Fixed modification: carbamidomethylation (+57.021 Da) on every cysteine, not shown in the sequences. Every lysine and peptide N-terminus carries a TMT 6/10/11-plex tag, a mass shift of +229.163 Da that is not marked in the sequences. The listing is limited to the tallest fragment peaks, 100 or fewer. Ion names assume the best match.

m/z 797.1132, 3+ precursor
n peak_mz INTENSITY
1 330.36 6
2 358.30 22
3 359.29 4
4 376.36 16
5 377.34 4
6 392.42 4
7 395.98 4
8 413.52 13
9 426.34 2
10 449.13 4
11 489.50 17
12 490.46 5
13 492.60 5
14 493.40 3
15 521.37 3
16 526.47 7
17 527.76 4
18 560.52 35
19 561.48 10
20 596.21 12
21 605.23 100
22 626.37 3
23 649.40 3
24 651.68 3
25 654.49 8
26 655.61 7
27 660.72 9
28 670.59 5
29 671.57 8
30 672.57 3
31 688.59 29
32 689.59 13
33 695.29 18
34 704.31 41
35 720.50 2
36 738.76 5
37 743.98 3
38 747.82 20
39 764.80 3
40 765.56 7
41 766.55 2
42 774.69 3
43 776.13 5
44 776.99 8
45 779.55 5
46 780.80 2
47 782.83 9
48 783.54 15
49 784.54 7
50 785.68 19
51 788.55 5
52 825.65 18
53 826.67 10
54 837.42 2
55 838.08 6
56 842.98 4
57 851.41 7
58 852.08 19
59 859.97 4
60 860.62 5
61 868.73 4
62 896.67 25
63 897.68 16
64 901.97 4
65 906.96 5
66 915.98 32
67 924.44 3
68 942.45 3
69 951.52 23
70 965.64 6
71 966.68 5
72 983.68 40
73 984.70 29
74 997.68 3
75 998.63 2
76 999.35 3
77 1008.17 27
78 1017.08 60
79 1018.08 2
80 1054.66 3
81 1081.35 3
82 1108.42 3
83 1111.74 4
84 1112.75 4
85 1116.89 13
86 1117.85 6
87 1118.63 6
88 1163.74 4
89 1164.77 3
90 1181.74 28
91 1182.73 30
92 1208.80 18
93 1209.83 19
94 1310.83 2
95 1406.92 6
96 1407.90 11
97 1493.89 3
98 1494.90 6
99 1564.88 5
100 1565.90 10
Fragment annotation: 330.36: a1, 358.30: b1, 359.29: b1 isotope, 376.36: y1, 377.34: y1 isotope, 413.52: y5++, 489.50: y2, 490.46: y2 isotope, 526.47: b3, 560.52: y3, 561.48: y3 isotope, 605.23: y10++, 654.49: b4, 670.59: y4-H2O, 671.57: y4-NH3, 672.57: y4-NH3 isotope, 688.59: y4, 689.59: y4 isotope, 704.31: y12++, 747.82: y13++ or b13++, 765.56: b5-H2O, 782.83: b14++, 783.54: b5, 784.54: b5 isotope, 825.65: y5, 826.67: y5 isotope, 896.67: y6, 897.68: y6 isotope, 965.64: b7-H2O, 983.68: b7, 984.70: b7 isotope, 997.68: y7, 1054.66: y8, 1111.74: y9, 1163.74: b9-H2O, 1164.77: b9-H2O isotope, 1181.74: b9, 1208.80: y10, 1406.92: y12, 1564.88: b14
Best candidate: QPAQELSPTPGGTAHQALK (prob. 0.99)
Mods: only the fixed ones | Formula: C99[13C]8H175N27[15N]2O32 | Theoretical neutral mass: 2388.3167 Da | Error: +0.4 ppm | Explained intensity: 56% | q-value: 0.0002 | Protein's organism: Homo sapiens | Observed mass: 2388.318 Da

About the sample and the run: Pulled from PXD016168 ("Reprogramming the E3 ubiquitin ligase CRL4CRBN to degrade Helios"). The sample under study is from Homo sapiens. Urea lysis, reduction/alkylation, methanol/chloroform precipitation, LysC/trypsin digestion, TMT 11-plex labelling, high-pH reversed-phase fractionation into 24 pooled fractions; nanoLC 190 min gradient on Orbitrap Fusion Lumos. The sample: run type: fraction series; strain: Jurkat; material: cells; health: T-cell acute lymphoblastic leukemia cell line; time: 4 hours; tmt channels: vehicle (DMSO) x3, ALV1 1 µM, ALV2 1 µM; fraction: 20. The protease here was trypsin. Tandem mass spectra were obtained on Orbitrap Fusion Lumos by means of CID fragmentation. Fragment tolerance: 0.5 m/z.